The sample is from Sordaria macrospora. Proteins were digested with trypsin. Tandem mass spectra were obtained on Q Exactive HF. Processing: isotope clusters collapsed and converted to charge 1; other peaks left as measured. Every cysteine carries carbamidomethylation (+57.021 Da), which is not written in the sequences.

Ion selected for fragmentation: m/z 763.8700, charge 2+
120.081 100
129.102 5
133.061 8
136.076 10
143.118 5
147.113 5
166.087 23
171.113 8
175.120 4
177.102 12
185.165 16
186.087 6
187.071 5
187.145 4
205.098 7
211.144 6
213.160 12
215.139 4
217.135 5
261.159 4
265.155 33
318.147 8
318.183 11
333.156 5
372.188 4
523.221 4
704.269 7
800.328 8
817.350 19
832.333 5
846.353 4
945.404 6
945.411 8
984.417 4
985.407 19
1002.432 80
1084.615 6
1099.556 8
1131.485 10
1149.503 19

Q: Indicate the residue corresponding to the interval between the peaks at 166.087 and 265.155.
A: The spacing of 99.068 matches valine (V), whose residue mass is 99.068.

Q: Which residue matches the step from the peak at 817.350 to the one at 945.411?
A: The interval measures 128.061 and matches glutamine (Q), residue mass 128.059.

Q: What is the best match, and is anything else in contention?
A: VADNCSGLQGFLVF (prob. 99%)

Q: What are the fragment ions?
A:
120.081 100 imm. F
129.102 5 unassigned
133.061 8 unassigned
136.076 10 unassigned
143.118 5 a2
147.113 5 unassigned
166.087 23 y1
171.113 8 b2
175.120 4 unassigned
177.102 12 int. GF-CO
185.165 16 int. LV-CO
186.087 6 int. QG
187.071 5 int. AD
187.145 4 unassigned
205.098 7 int. GF
211.144 6 unassigned
213.160 12 int. LV
215.139 4 unassigned
217.135 5 unassigned
261.159 4 int. FL
265.155 33 y2
318.147 8 unassigned
318.183 11 int. GFL
333.156 5 int. QGF
372.188 4 unassigned
523.221 4 unassigned
704.269 7 b7
800.328 8 b8-NH3
817.350 19 b8
832.333 5 unassigned
846.353 4 unassigned
945.404 6 unassigned
945.411 8 b9
984.417 4 b10-H2O
985.407 19 b10-NH3
1002.432 80 b10
1084.615 6 unassigned
1099.556 8 unassigned
1131.485 10 b11-H2O
1149.503 19 b11

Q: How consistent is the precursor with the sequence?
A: Against the calculated m/z of 763.8690, the error is +1.3 ppm.

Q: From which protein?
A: Tubulin alpha chain (SMACR_08161, A0A8S8ZBB6), residues 34 to 47.

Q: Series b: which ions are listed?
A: b2, b7, b8, b9, b10 and b11.